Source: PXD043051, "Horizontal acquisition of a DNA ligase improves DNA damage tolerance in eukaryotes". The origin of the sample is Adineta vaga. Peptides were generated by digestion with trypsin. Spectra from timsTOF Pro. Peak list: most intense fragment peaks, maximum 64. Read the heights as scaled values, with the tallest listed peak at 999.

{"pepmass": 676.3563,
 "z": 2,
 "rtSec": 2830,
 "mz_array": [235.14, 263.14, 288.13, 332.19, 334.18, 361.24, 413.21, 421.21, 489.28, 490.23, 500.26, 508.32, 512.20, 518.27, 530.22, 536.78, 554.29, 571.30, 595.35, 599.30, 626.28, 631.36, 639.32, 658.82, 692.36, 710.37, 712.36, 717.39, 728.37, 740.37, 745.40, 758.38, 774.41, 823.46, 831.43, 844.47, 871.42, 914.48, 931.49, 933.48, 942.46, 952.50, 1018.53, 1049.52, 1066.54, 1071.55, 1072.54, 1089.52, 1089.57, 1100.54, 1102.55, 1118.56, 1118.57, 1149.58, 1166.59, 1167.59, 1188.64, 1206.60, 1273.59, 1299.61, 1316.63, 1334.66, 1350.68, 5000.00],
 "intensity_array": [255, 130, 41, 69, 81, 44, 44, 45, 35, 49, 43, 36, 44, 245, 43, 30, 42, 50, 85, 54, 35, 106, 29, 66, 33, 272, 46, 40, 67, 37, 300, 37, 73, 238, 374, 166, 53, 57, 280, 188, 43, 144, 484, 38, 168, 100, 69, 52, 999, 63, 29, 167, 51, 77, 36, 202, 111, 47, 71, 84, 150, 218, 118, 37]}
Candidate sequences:
* YVASSVNLWNAK [near certain]
Formula: C62H94N16O18
Calculated mass: 1350.6932 Da
Matched intensity: 49%
Cleavages seen: 9 of 11
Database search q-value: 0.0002
Order taken from the database: N10-K12
Marked peaks:
y3 332.19
y4 518.27
y5 631.36
y6 745.40
y7 844.47
y8 931.49
y9 1018.53
y10 1089.57
y11 1188.64
b2 263.14
b3 334.18
b4 421.21
y4-H2O 500.26
y6-NH3 728.37
y8-NH3 914.48
y10-H2O 1071.55
y10-NH3 1072.54
y10-NH3(2+) 536.78
b5-H2O 490.23
a2 235.14
Likely also present: GQTNELDSFTIK, charge 2, m/z 676.84; its peaks: y3 361.24, b5 530.22, y5 595.35, y6 710.37, y7 823.46, y8 952.50, y9 1066.54, y10 1167.59